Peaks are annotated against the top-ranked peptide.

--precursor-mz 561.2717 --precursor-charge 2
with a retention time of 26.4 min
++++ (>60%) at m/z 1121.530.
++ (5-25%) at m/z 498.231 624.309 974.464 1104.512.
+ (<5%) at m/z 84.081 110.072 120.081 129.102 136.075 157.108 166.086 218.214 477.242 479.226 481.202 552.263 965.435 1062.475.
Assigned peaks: precursor = 1121.530 | y5 = 624.309 | b4 = 498.231 | y8 = 965.435 | precursor-H2O^2+ = 552.263 | y4-NH3 = 479.226 | y1 = 166.086 | immonium F = 120.081 | b4-NH3 = 481.202
Candidates, best first:
- RPEDQRSSF - fairly confident, 90%
Elemental formula: C46H72N16O17
Calculated monoisotopic mass: 1120.5261 Da
Error: +2.4 ppm
Intensity explained: 74%
Order not fixed by the main ion series: P2-D4, Q5-S8

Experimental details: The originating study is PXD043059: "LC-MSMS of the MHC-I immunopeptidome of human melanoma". Taxon: Homo sapiens. Conditions of this sample: extract: MHC class I immunoprecipitated peptides. Protease treatment was omitted before the peptides were measured. Instrument = orbitrap.